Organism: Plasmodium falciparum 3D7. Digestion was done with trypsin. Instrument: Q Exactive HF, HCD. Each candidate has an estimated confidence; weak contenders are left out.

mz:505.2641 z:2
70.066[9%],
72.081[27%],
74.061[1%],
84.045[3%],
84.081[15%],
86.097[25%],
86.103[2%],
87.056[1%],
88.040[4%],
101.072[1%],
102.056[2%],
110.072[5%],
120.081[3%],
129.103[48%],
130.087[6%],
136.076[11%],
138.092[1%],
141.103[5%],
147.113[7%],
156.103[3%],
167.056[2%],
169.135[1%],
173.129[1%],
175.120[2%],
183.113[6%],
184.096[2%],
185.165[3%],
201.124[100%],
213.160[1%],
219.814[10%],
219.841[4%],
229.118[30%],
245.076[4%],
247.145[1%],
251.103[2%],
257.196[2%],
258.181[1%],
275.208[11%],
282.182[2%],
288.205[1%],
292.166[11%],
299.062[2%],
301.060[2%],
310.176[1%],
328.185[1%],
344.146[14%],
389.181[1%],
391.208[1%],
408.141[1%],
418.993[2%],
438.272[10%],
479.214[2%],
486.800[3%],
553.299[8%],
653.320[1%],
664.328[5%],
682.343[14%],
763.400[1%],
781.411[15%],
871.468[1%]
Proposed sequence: EVVEDYKK
Match confidence: probable, 85%
Close rivals: DLVEDYKK (outside chance, 5%)
Another sequence also explains some of the peaks.
Mass error: +0.9 ppm
Cleavages seen: 6 of 7
Measured neutral mass: 1008.514 Da
Residues the ladder does not order: E1-V2
Fragment matches (top candidate):
70.066[9%] <?>,
72.081[27%] <immonium V>,
74.061[1%] <?>,
84.045[3%] <immonium E-H2O>,
84.081[15%] <immonium K-NH3>,
86.097[25%] <?>,
86.103[2%] <?>,
87.056[1%] <?>,
88.040[4%] <immonium D>,
101.072[1%] <?>,
102.056[2%] <a1>,
110.072[5%] <?>,
120.081[3%] <?>,
129.103[48%] <y1-H2O>,
130.087[6%] <y1-NH3>,
136.076[11%] <immonium Y>,
138.092[1%] <?>,
141.103[5%] <?>,
147.113[7%] <y1>,
156.103[3%] <?>,
167.056[2%] <?>,
169.135[1%] <?>,
173.129[1%] <?>,
175.120[2%] <?>,
183.113[6%] <?>,
184.096[2%] <?>,
185.165[3%] <?>,
201.124[100%] <a2>,
213.160[1%] <?>,
219.814[10%] <?>,
219.841[4%] <?>,
229.118[30%] <b2>,
245.076[4%] <internal ED>,
247.145[1%] <?>,
251.103[2%] <?>,
257.196[2%] <y2-H2O>,
258.181[1%] <y2-NH3>,
275.208[11%] <y2>,
282.182[2%] <?>,
288.205[1%] <?>,
292.166[11%] <internal YK>,
299.062[2%] <?>,
301.060[2%] <?>,
310.176[1%] <b3-H2O>,
328.185[1%] <b3>,
344.146[14%] <internal VED>,
389.181[1%] <?>,
391.208[1%] <y6^2>,
408.141[1%] <internal EDY>,
418.993[2%] <?>,
438.272[10%] <y3>,
479.214[2%] <?>,
486.800[3%] <?>,
553.299[8%] <y4>,
653.320[1%] <?>,
664.328[5%] <y5-H2O>,
682.343[14%] <y5>,
763.400[1%] <y6-H2O>,
781.411[15%] <y6>,
871.468[1%] <?>